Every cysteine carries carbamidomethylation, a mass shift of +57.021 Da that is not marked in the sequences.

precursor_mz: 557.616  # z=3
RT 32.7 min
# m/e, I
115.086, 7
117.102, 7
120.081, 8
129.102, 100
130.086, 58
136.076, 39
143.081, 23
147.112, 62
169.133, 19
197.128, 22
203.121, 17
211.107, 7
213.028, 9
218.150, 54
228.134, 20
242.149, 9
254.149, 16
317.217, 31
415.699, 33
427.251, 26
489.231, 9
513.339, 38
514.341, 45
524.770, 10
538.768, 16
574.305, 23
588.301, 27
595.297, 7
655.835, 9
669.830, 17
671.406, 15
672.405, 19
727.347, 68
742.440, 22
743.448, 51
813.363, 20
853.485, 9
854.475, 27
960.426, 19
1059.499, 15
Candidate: MVRGDRDFVVYDAK (99%)
Mods: none
Explained intensity: 54%
Backbone bonds with an ion: 7 of 13
Neutral mass: 1669.826 Da
Order not shown by the fragments: M1-D7
Ion assignments: F immonium (120.081) | y_1-H2O (129.102) | y_1-NH3 (130.086) | Y immonium (136.076) | y_1 (147.112) | a_2 (203.121) | y_2 (218.150) | b_7^2 (415.699) | b_8^2 (489.231) | b_9^2 (538.768) | b_10^2 (588.301) | b_11^2 (669.830) | b_12^2 (727.347) | b_7-NH3 (813.363) | b_8-NH3 (960.426) | b_9-NH3 (1059.499)

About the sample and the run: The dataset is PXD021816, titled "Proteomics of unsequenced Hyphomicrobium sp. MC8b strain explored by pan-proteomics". The sample was taken from Hyphomicrobium sp. MC8b. Protein digestion was performed with trypsin. Instrument: Q Exactive HF.